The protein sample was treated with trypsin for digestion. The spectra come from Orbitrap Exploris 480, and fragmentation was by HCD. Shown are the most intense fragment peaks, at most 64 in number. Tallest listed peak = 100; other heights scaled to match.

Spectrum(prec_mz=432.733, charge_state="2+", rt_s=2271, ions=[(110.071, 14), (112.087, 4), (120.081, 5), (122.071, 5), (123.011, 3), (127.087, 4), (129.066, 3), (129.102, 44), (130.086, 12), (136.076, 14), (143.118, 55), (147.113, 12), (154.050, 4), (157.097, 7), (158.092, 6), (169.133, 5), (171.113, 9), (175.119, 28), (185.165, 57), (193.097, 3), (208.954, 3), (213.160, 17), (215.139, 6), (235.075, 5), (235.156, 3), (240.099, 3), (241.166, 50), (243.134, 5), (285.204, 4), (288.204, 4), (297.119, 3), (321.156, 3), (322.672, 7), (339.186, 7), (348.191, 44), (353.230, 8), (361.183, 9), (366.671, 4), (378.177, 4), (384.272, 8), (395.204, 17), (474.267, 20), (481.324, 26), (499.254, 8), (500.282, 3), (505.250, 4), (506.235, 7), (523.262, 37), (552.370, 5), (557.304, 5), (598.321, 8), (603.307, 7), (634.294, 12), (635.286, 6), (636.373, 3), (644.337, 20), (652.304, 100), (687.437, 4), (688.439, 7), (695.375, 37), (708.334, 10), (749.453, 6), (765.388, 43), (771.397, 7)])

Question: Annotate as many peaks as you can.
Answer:
175.119 y(1)
395.204 y(3)
523.262 y(4)
652.304 y(5)
765.388 y(6)
213.160 b(2)
158.092 y(1)-NH3
321.156 y(2)-NH3
378.177 y(3)-NH3
505.250 y(4)-H2O
506.235 y(4)-NH3
634.294 y(5)-H2O
185.165 a(2)
112.087 imm(R-NH3)
136.076 imm(Y)

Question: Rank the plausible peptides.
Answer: VLEQGYR
Confidence in the match: confident
Not ruled out: none found

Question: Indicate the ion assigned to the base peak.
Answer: The ion y(5) accounts for m/z 652.304: the last 5 residues (EQGYR), charge 1+.